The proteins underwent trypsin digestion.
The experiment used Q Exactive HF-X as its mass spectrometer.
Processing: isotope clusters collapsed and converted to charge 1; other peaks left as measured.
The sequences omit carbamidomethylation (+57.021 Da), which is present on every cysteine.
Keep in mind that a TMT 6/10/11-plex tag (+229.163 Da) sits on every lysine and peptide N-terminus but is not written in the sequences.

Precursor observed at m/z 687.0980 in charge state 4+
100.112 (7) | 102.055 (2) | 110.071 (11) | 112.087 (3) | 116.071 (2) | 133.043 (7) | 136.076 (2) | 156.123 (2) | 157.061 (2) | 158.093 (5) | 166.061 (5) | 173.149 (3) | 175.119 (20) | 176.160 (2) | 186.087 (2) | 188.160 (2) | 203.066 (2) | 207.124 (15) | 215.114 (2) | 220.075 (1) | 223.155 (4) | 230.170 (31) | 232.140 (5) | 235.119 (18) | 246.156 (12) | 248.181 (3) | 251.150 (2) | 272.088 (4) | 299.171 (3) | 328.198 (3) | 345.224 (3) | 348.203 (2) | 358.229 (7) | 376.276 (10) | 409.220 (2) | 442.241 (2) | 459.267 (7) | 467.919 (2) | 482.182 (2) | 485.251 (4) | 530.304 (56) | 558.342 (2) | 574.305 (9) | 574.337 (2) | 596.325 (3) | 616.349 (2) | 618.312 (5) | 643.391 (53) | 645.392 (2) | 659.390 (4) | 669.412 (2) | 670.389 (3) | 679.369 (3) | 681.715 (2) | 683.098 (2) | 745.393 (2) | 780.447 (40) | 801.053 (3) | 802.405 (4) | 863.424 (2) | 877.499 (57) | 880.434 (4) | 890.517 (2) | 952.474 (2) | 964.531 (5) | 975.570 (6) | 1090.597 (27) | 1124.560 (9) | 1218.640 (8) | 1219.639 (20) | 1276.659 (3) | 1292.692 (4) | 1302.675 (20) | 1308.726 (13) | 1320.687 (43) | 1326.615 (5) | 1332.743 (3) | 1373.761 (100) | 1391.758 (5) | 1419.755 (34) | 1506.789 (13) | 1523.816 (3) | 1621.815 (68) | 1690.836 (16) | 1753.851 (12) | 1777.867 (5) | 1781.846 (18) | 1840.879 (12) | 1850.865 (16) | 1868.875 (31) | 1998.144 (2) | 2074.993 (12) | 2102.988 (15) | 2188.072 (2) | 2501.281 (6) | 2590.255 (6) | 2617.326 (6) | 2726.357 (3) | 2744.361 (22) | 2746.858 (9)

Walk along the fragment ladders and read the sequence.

The precursor sits at m/z 687.0980 with charge 4+, so the neutral mass is 2744.363 Da.

y series (read from the C-terminus; start 19.018, water plus a proton):
y1 175.119: +156.101 = R
y2 232.140: +57.021 = G
y3 345.224: +113.084 = L/I
y4 459.267: +114.043 = N
y5 530.304: +71.037 = A
y6 643.391: +113.087 = L/I
y7 780.447: +137.056 = H
y8 877.499: +97.052 = P
y9 964.531: +87.032 = S
y10 1124.560: +160.029 = C(+57.02)
y12 1326.615: +202.055 = a gap that could be D + S
MH+ exceeds the last y ion by 1418.76, corresponding to a stretch that the mass alone does not identify

Series: b; read from: N-terminus; start: a proton (1.007):
b1 358.229: +357.222 = Q with the terminal +229.16
b3 618.312: +260.083 = a gap that could be E + M
b4 975.570: +357.258 = K(+229.16)
b5 1090.597: +115.027 = D
b6 1219.639: +129.042 = E
b7 1320.687: +101.048 = T
b8 1419.755: +99.068 = V
b9 1506.789: +87.034 = S
b10 1621.815: +115.026 = D
b11 1781.846: +160.031 = C(+57.02)
b12 1868.875: +87.029 = S
b14 2102.988: +234.113 = a gap that could be A + Y, or F + S, or H + P

What the steps support is Q<gap 260.083>KDETVSDCSPHLANLGR; they leave the rest open. L is written for L/I.

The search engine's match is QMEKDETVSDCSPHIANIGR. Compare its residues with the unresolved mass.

ME weighs 260.083, for the gap of 260.083.
Its calculated mass is 2744.363 Da, and the precursor gives 2744.363.

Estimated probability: 0.99
Ions assigned:
ion	m/z
y1	175.119
y2	232.140
y3	345.224
y4	459.267
y5	530.304
y6	643.391
y7	780.447
y8	877.499
y9	964.531
y10	1124.560
y12	1326.615
b1	358.229
b3	618.312
b4	975.570
b5	1090.597
b6	1219.639
b7	1320.687
b8	1419.755
b9	1506.789
b10	1621.815
b11	1781.846
b12	1868.875
b14	2102.988
b17(3+)	801.053
y1-NH3	158.093
y2-NH3	215.114
y3-NH3	328.198
y4-NH3	442.241
b7-H2O	1302.675
b10-H2O(2+)	802.405
b12-H2O	1850.865
a7	1292.692
a8	1391.758
a11	1753.851
a12	1840.879
a14	2074.993
int AN	186.087
int SD	203.066
int PH-CO	207.124
int HI-CO	223.155
int PH	235.119
int HI	251.150
int IAN	299.171
int PHI	348.203
int CSPH	482.182
immonium E	102.055
immonium H	110.071
immonium R-NH3	112.087
immonium C(cam)	133.043
tag ion	230.170